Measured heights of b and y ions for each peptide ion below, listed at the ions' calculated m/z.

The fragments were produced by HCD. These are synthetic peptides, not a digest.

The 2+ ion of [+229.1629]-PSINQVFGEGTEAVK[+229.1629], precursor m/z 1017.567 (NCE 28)
376.2757 (1000) (y1)
868.5090 (570) (b6)
833.4930 (480) (y6)
1019.5571 (430) (y8)
546.3813 (400) (y3)
527.3391 (380) (b3)
1166.6255 (380) (y9)
769.4406 (360) (b5)
1015.5774 (350) (b7)
475.3441 (270) (y2)
1201.6415 (270) (b9)
641.3820 (220) (b4)
414.2550 (180) (b2)
675.4238 (130) (y4)
1265.6938 (130) (y10)
1507.7954 (130) (y12)
1072.5989 (100) (b8)
1488.7532 (90) (b12)
1658.8588 (80) (b14)
1393.7524 (70) (y11)
962.5356 (50) (y7)
776.4716 (40) (y5)
1258.6630 (40) (b10)

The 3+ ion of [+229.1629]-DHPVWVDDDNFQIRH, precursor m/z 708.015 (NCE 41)
482.2561 (1000) (b2)
345.1971 (450) (b1)
156.0768 (280) (y1)
678.3773 (160) (b4)
579.3088 (90) (b3)
814.4318 (80) (y6)
241.6317 (60) (b2^2+)
339.6923 (60) (b4^2+)
290.1581 (50) (b3^2+)
1159.5127 (50) (y9)
553.3205 (40) (y4)
425.2619 (30) (y3)
700.3889 (30) (y5)
929.4588 (30) (y7)
1044.4857 (30) (y8)
432.7319 (20) (b5^2+)
1258.5811 (20) (y10)
213.1346 (10) (y3^2+)
864.4565 (10) (b5)
1308.6058 (10) (b9)
1444.6604 (10) (y11)

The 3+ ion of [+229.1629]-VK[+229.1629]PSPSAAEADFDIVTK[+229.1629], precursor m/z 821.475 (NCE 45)
477.3234 (1000) (y2)
527.8367 (870) (b6^2+)
376.2757 (740) (y1)
563.3552 (620) (b7^2+)
576.3918 (560) (y3)
329.2386 (480) (b1)
435.7943 (460) (b4^2+)
343.7519 (380) (b2^2+)
686.4965 (380) (b2)
598.8738 (350) (b8^2+)
663.3951 (220) (b9^2+)
689.4759 (200) (y4)
756.4271 (130) (b11^2+)
804.5028 (90) (y5)
870.5813 (80) (b4)
392.2783 (40) (b3^2+)
484.3207 (40) (b5^2+)
698.9136 (40) (b10^2+)
951.5712 (40) (y6)
887.4748 (30) (b13^2+)
1054.6661 (30) (b6)
1125.7032 (30) (b7)
783.5493 (20) (b3)
1066.5981 (20) (y7)

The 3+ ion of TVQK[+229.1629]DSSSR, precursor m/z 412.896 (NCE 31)
518.7828 (1000) (y7^2+)
454.7536 (320) (y6^2+)
436.2150 (200) (y4)
551.2420 (150) (y5)
201.1234 (110) (b2)
349.1830 (60) (y3)
568.3171 (60) (y8^2+)
175.1190 (50) (y1)
262.1510 (20) (y2)

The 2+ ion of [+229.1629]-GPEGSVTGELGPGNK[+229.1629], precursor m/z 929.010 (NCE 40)
701.4144 (1000) (y5)
644.3929 (860) (y4)
1043.5206 (860) (b9)
657.3405 (630) (b5)
287.1917 (590) (b1)
376.2757 (510) (y1)
513.2870 (490) (b3)
814.4984 (410) (y6)
756.4089 (390) (b6)
1156.6047 (300) (b10)
570.3085 (290) (b4)
1000.5625 (270) (y8)
1213.6262 (270) (b11)
857.4566 (260) (b7)
914.4781 (250) (b8)
1101.6101 (200) (y9)
490.3187 (180) (y2)
1344.7321 (90) (y12)
384.2444 (80) (b2)
943.5410 (80) (y7)
547.3401 (70) (y3)
1200.6786 (70) (y10)
1481.7434 (60) (b14)
1287.7106 (40) (y11)
1367.7004 (40) (b13)
1570.8274 (40) (y14)
1310.6790 (20) (b12)
1473.7747 (20) (y13)

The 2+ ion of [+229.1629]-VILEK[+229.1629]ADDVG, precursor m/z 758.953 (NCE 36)
671.9028 (1000) (b8^2+)
614.3893 (470) (b7^2+)
329.2386 (360) (b1)
442.3227 (210) (b2)
1188.6674 (160) (y9)
684.4493 (120) (b4)
521.3572 (110) (b5^2+)
555.4067 (110) (b3)
721.4370 (100) (b9^2+)
1075.5833 (90) (y8)
833.4566 (80) (y6)
556.8758 (70) (b6^2+)
962.4992 (60) (y7)

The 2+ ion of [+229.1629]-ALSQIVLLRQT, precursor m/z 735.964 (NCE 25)
612.4055 (1000) (b9^2+)
676.4348 (700) (b10^2+)
414.2914 (400) (b2)
301.2073 (290) (b1)
742.4661 (280) (b5)
841.5345 (250) (b6)
1057.6365 (250) (y9)
404.2252 (220) (y3)
1170.7205 (210) (y10)
842.5458 (190) (y7)
729.4617 (180) (y6)
1067.7026 (180) (b8)
954.6185 (160) (b7)
517.3093 (150) (y4)
630.3933 (140) (y5)
629.3820 (120) (b4)
501.3234 (110) (b3)
421.7766 (90) (y7^2+)
970.6044 (90) (y8)
248.1241 (60) (y2)

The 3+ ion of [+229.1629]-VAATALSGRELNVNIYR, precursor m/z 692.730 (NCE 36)
813.4623 (1000) (b14^2+)
175.1190 (667) (y1)
643.3976 (583) (b5)
874.4761 (583) (y16^2+)
706.9066 (458) (b12^2+)
329.2386 (292) (b1)
870.0043 (292) (b15^2+)
572.3605 (250) (b4)
778.4206 (250) (y6)
891.5047 (250) (y7)
951.5359 (250) (b16^2+)
1020.5472 (250) (y8)
400.2757 (167) (b2)
528.8218 (167) (b9^2+)
838.9576 (167) (y15^2+)
338.1823 (125) (y2)
471.3128 (125) (b3)
565.3093 (125) (y4)
664.3777 (125) (y5)
451.2664 (83) (y3)
593.3431 (83) (b10^2+)
649.8851 (83) (b11^2+)
752.9152 (83) (y13^2+)
803.4390 (83) (y14^2+)
843.5137 (83) (b7)
617.3386 (42) (y10^2+)
660.8546 (42) (y11^2+)